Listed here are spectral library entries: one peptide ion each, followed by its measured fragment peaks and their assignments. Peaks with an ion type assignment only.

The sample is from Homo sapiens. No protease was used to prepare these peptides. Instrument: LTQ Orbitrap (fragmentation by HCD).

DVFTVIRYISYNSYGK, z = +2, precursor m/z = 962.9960
120.080 (rel. 410) imm F
129.102 (rel. 577) y1-H2O
130.086 (rel. 172) y1-NH3
136.075 (rel. 742) imm Y
147.112 (rel. 305) y1
186.123 (rel. 229) y2-H2O
187.107 (rel. 464) a2
202.081 (rel. 84) NS internal
204.133 (rel. 1000) y2
215.102 (rel. 321) b2
231.112 (rel. 115) FT-H2O internal
249.122 (rel. 141) FT internal
362.169 (rel. 135) b3
367.196 (rel. 692) y3
445.207 (rel. 306) b4-H2O
454.229 (rel. 404) y4
463.217 (rel. 167) b4
544.275 (rel. 206) b5-H2O
551.244 (rel. 78) y5-NH3
562.284 (rel. 81) b5
568.271 (rel. 208) y5
818.366 (rel. 292) y7
831.467 (rel. 216) b7
855.945 (rel. 135) y14++
905.473 (rel. 73) y15++
905.976 (rel. 91) y15++ iso1
931.440 (rel. 86) y8
953.989 (rel. 106) parent-H2O++
954.483 (rel. 161) parent-NH3++
994.531 (rel. 196) b8
1079.623 (rel. 316) a9
1107.614 (rel. 326) b9
1176.634 (rel. 165) b10-H2O
1194.652 (rel. 277) b10
1233.578 (rel. 120) y10-NH3
1250.613 (rel. 122) y10
1357.706 (rel. 288) b11
1363.694 (rel. 202) y11
1443.758 (rel. 123) a12
1462.762 (rel. 159) y12
1471.751 (rel. 349) b12
1472.755 (rel. 364) b12 iso1
1530.781 (rel. 291) a13
1540.768 (rel. 198) b13-H2O
1558.773 (rel. 303) b13
1563.810 (rel. 224) y13
1693.853 (rel. 443) y14-NH3
1710.884 (rel. 93) y14
1721.858 (rel. 246) b14
1750.882 (rel. 71) a15
1778.871 (rel. 154) b15
Confidence: 99%

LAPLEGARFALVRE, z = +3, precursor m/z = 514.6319
120.080 (rel. 120) imm F
141.102 (rel. 20) AP-CO internal
157.133 (rel. 200) a2
169.097 (rel. 16) AP internal
183.149 (rel. 278) PL-CO internal
185.128 (rel. 99) b2
211.143 (rel. 102) PL internal
215.139 (rel. 23) LE-CO internal
243.133 (rel. 15) LE internal
287.133 (rel. 31) y2-NH3
340.185 (rel. 28) PLE internal
403.229 (rel. 15) y3
453.256 (rel. 332) y12+++
478.270 (rel. 19) b9++
481.285 (rel. 18) y8++
500.786 (rel. 19) y9-H2O++
509.792 (rel. 332) y9++
516.312 (rel. 22) y4
565.308 (rel. 68) y10-H2O++
574.313 (rel. 829) y10++
587.350 (rel. 23) y5
630.855 (rel. 854) y11++
670.375 (rel. 20) y12-H2O++
670.874 (rel. 40) y12-NH3++
679.381 (rel. 1000) y12++
714.900 (rel. 138) y13++
734.417 (rel. 30) y6
955.538 (rel. 20) b9
1001.548 (rel. 31) y9-NH3
1130.588 (rel. 36) y10-NH3
Confidence: 99%

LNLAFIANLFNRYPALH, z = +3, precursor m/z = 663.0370
110.071 (rel. 326) imm H
120.080 (rel. 371) imm F
136.075 (rel. 238) imm Y
156.076 (rel. 897) y1
185.128 (rel. 67) LA internal
191.117 (rel. 97) AF-CO internal
200.138 (rel. 139) a2
211.107 (rel. 209) b2-NH3
219.111 (rel. 87) AF internal
228.133 (rel. 1000) b2
233.164 (rel. 177) FI-CO internal
251.149 (rel. 61) y2-H2O
261.158 (rel. 109) FI internal
269.159 (rel. 119) y2
299.170 (rel. 178) NLA internal
332.196 (rel. 182) LAF internal
341.216 (rel. 264) b3
437.249 (rel. 210) y4
658.345 (rel. 92) y11++
658.848 (rel. 97) y11++ iso1
714.888 (rel. 62) y12++
788.420 (rel. 146) y13++
823.943 (rel. 62) y14++
870.453 (rel. 92) y7
1017.523 (rel. 211) y8
1130.602 (rel. 112) y9
1244.646 (rel. 137) y10
1315.682 (rel. 274) y11
Confidence: 99%